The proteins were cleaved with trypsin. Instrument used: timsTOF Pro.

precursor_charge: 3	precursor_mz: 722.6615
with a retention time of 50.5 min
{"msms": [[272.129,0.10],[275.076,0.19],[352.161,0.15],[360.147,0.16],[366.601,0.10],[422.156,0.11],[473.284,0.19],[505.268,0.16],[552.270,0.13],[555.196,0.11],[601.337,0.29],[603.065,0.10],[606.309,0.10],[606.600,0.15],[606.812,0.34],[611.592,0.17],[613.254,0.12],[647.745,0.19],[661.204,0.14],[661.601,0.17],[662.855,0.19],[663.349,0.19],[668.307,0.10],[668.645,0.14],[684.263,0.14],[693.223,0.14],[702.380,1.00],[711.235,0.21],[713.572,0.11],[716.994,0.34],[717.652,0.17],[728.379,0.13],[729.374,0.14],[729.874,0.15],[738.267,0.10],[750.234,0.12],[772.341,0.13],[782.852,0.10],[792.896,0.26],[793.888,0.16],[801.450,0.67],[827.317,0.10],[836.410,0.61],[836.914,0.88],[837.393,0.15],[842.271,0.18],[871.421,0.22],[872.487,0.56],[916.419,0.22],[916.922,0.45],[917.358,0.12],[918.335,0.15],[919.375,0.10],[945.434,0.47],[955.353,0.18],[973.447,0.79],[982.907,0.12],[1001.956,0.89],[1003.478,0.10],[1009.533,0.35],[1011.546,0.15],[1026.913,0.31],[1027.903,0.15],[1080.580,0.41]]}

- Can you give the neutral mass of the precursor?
  Multiplying (m/z − 1.00728) by 3 gives a neutral mass of 2164.963 Da.

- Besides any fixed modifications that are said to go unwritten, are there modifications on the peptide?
  Yes, this peptide has carbamidomethylation on C5.

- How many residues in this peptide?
  It has 20 residues.

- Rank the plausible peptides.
  YGGGC(cam)SEMLMAHAVTQLANR
Confidence in the match: 99%
Alternative assignments: none close

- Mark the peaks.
  473.284 (y4) | 601.337 (y5 +Q) | 702.380 (y6 +T) | 801.450 (y7 +V) | 872.487 (y8 +A) | 1009.533 (y9 +H) | 1080.580 (y10 +A) | 606.309 (y11^2 +M) | 662.855 (y12^2 +L) | 728.379 (y13^2 +M) | 792.896 (y14^2 +E) | 836.410 (y15^2 +S) | 916.419 (y16^2 +C(cam)) | 973.447 (y18^2 +GG) | 1001.956 (y19^2 +G) | 668.307 (y19^3) | 711.235 (b7) | 842.271 (b8 +M) | 955.353 (b9 +L) | 647.745 (b12^2 +MAH) | 272.129 (y2-NH3) | 693.223 (b7-H2O) | 716.994 (p-NH3^3) | 275.076 (GGC(cam) internal) | 668.645 (y19^3 iso1) | 836.914 (y15^2 iso1) | 916.922 (y16^2 iso1)